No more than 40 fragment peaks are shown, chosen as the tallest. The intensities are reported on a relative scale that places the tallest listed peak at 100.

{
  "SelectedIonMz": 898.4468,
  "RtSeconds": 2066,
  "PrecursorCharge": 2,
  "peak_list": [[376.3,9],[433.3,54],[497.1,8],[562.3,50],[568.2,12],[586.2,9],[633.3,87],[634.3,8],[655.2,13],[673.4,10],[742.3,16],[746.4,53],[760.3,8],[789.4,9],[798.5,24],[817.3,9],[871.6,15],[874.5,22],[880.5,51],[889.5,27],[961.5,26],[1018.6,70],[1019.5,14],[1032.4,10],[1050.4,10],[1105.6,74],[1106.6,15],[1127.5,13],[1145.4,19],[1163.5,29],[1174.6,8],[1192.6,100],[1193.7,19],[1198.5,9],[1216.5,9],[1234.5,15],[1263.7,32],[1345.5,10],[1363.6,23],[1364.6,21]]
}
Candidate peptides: {"AEGSSTASSGSQLAEGK(+229.16)": 0.99}
Modified residues: a TMT 6/10/11-plex tag on K17 | Matched intensity: 84% | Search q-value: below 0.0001 | Taxon: Homo sapiens | Observed mass: 1794.879 Da
Marked peaks:
376.3 y_1
433.3 y_2
562.3 y_3
633.3 y_4
746.4 y_5
874.5 y_6
961.5 y_7
1018.6 y_8
1105.6 y_9
1192.6 y_10
1263.7 y_11
798.5 y_15^2+
1050.4 b_12
1163.5 b_13
1234.5 b_14
1363.6 b_15
1174.6 y_10-H2O
789.4 y_15-H2O^2+
586.2 b_7-H2O
760.3 b_9-H2O
817.3 b_10-H2O
1032.4 b_12-H2O
1145.4 b_13-H2O
1216.5 b_14-H2O
1345.5 b_15-H2O
889.5 precursor-H2O^2+
634.3 y_4 isotope
1019.5 y_8 isotope
1106.6 y_9 isotope
1193.7 y_10 isotope

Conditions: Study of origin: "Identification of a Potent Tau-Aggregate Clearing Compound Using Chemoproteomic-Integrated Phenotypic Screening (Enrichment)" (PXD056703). Taxonomy: Homo sapiens. Sample details: strain: SH-SY5Y; material: cell lysate; extract: streptavidin enrichment of probe-labelled proteins. Protein digestion was performed with trypsin. The measurements used Orbitrap Fusion Lumos as the mass spectrometer and CID for fragmentation. Fragment tolerance: 0.5 m/z.